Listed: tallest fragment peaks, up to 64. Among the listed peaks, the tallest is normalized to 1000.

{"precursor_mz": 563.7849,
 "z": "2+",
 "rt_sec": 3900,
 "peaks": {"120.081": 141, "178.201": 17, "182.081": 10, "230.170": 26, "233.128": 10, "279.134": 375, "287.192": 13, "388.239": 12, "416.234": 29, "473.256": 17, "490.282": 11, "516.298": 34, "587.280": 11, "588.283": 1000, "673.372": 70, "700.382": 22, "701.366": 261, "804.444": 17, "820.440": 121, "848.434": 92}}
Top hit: [TMT6plex]-GEGDIFPY
Confidence: 0.99
Elemental formula: C50[13C]4H76N9[15N]O16
Error: +0.6 ppm
Share of listed intensity explained: 95%
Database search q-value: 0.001
Cleavage: one end was not made by the enzyme
Peaks accounted for: 120.081 imm(F); 182.081 y1; 230.170 whole tag; 279.134 y2; 287.192 b1; 388.239 a2; 416.234 b2; 473.256 b3; 588.283 b4; 673.372 a5; 701.366 b5; 820.440 a6; 848.434 b6

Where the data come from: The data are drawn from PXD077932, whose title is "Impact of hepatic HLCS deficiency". Sample from Mus musculus. Recorded for this sample: run type: fraction series; material: liver; genotype: Hlcs floxed; time: 24 h fasted; tmt mix: eGFP-injected control and iCre-injected Hlcs liver knockout; fraction: 22. The protein sample was treated with trypsin for digestion. Acquisition: HCD on Orbitrap Fusion Lumos.